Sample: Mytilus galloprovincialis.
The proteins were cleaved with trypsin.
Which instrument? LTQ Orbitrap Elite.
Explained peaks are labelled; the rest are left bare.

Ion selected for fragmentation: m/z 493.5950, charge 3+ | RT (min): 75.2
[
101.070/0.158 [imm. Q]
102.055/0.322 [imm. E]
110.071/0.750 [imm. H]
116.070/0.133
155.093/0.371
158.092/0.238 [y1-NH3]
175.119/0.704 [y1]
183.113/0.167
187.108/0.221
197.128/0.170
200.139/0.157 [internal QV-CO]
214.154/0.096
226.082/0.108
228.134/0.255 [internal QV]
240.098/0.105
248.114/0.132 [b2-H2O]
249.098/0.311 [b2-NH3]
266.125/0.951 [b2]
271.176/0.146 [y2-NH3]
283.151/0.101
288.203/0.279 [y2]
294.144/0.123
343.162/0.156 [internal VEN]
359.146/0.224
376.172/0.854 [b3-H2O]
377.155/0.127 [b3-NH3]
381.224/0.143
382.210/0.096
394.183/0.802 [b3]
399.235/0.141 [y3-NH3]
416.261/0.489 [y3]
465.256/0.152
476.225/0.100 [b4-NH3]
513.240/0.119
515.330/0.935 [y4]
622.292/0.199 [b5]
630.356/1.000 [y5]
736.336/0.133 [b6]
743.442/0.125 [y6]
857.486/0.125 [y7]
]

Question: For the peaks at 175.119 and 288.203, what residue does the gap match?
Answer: The residue mass of leucine or isoleucine (L/I) is 113.084, which matches the gap of 113.084.

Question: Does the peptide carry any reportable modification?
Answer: No, nothing to report.

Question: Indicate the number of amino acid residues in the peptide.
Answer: Number of residues: 12.

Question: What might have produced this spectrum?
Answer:
#1 HQQVENLDVQLR (very high)

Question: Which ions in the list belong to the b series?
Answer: b2, b3, b5 and b6.

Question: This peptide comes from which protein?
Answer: Sorting nexin-2 (MGAL_10B019760, A0A8B6DEG7), residues 317 to 328.

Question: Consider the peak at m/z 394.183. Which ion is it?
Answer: The peak at m/z 394.183 comes from b3, that is, the first 3 residues (HQQ), charge 1+.